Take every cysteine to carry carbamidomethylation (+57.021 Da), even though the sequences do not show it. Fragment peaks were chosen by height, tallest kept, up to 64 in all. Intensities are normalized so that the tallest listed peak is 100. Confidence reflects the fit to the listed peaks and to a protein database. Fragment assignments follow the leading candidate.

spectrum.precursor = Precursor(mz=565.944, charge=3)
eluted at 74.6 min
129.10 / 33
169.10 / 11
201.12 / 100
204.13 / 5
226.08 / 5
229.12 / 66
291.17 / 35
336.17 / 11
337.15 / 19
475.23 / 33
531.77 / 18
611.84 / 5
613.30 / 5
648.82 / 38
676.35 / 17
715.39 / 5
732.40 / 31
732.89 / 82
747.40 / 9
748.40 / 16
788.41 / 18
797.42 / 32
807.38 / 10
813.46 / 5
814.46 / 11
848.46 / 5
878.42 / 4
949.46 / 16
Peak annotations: 613.30 [y5]; 807.38 [y7 +GH]; 878.42 [y8 +A]; 949.46 [y9 +A]; 475.23 [y9++]; 531.77 [y10++ +I]; 648.82 [y12++ +SF]; 226.08 [b2-H2O]
Best candidate: ENGVSFIAAGHHATER
Confidence: 90%
Mods: none; Cleavages seen: 6 of 15; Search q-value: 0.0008; Protein: GTP cyclohydrolase 1 type 2 homolog (ybgI, Q88NB0); Protein positions: 210-225; Species: Pseudomonas putida; Residues whose order the peaks leave open: E1-V4, S5-F6, G10-H11, H12-R16

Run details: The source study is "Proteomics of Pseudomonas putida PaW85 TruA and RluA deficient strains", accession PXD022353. organism=Pseudomonas putida KT2440. Proteolysis was carried out with trypsin. MS/MS acquired on LTQ Orbitrap XL.